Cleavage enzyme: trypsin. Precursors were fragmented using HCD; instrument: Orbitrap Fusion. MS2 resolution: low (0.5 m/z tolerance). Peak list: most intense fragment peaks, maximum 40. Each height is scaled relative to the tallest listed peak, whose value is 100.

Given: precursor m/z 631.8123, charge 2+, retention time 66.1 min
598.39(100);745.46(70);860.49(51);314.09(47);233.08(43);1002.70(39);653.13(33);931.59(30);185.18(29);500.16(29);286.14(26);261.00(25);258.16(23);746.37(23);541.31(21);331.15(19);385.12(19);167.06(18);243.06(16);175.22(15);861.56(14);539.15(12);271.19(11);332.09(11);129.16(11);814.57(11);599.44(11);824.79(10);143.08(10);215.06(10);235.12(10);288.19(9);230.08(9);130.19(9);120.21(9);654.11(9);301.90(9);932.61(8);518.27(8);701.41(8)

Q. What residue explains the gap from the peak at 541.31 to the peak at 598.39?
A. Here the gap is 57.08, a match for glycine (G) with its residue mass of 57.02.

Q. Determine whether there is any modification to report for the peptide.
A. No, there is none to report.

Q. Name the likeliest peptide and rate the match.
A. EMAADFGPLGVR (near certain, 99%)

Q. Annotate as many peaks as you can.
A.
120.21  imm. F
175.22  y1
233.08  a2
243.06  b2-H2O
261.00  b2
314.09  b3-H2O
331.15  y3
385.12  b4-H2O
500.16  b5-H2O
518.27  b5
541.31  y5
598.39  y6
599.44  y6 isotope
745.46  y7
746.37  y7 isotope
860.49  y8
861.56  y8 isotope
931.59  y9
932.61  y9 isotope
1002.70  y10

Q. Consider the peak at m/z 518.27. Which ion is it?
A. The annotation at m/z 518.27 is b5, which stands for the first 5 residues (EMAAD), charge 1+.